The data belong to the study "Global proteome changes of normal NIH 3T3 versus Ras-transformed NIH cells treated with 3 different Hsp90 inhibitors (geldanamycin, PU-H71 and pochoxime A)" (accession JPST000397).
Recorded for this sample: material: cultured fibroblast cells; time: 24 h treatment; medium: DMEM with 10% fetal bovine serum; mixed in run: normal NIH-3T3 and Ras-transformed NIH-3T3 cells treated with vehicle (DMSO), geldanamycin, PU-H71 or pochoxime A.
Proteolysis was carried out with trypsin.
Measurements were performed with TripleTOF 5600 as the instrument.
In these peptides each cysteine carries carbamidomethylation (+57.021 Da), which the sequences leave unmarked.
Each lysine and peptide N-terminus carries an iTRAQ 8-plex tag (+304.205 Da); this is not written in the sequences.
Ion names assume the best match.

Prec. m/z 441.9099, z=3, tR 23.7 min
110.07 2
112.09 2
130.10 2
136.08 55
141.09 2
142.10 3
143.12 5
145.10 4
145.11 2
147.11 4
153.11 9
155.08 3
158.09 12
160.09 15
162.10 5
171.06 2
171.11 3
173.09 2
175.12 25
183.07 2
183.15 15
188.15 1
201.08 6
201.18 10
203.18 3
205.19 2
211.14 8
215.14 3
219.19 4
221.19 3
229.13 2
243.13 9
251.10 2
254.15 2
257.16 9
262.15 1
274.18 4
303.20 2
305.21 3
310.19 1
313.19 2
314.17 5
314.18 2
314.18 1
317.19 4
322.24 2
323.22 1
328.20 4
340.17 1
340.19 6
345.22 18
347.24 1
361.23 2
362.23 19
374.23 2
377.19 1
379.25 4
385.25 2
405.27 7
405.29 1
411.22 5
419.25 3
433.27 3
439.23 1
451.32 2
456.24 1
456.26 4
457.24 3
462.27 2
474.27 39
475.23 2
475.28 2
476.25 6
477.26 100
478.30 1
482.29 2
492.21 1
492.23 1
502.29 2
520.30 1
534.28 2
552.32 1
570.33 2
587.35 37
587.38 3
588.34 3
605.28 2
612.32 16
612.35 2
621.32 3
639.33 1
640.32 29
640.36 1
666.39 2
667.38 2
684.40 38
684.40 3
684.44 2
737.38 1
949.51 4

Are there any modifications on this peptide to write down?
Nope.

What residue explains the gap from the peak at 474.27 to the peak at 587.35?
Spacing 113.08 -> leucine or isoleucine (L/I), residue mass 113.08.

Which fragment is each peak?
* 175.12 = y1 +R
* 274.18 = y2 +V
* 345.22 = y3 +A
* 474.27 = y4 +E
* 587.35 = y5 +L
* 684.40 = y6 +P
* 362.23 = b1 +G
* 477.26 = b2 +D
* 640.32 = b3 +Y
* 737.38 = b4 +P
* 158.09 = y1-NH3
* 257.16 = y2-NH3
* 328.20 = y3-NH3
* 456.26 = y4-H2O
* 457.24 = y4-NH3
* 666.39 = y6-H2O
* 667.38 = y6-NH3
* 612.32 = a3
* 143.12 = internal-AV-CO
* 171.11 = internal-AV
* 173.09 = internal-EA-CO
* 183.15 = internal-PL-CO
* 201.08 = internal-EA
* 211.14 = internal-PL
* 215.14 = internal-LE-CO
* 243.13 = internal-LE
* 314.17 = internal-LEA
* 411.22 = internal-PLEA
* 112.09 = R-NH3 immonium
* 136.08 = Y immonium
* 305.21 = cleaved tag

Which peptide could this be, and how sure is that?
GDYPLEAVR
Conf.: 99%

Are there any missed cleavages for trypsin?
No site was missed.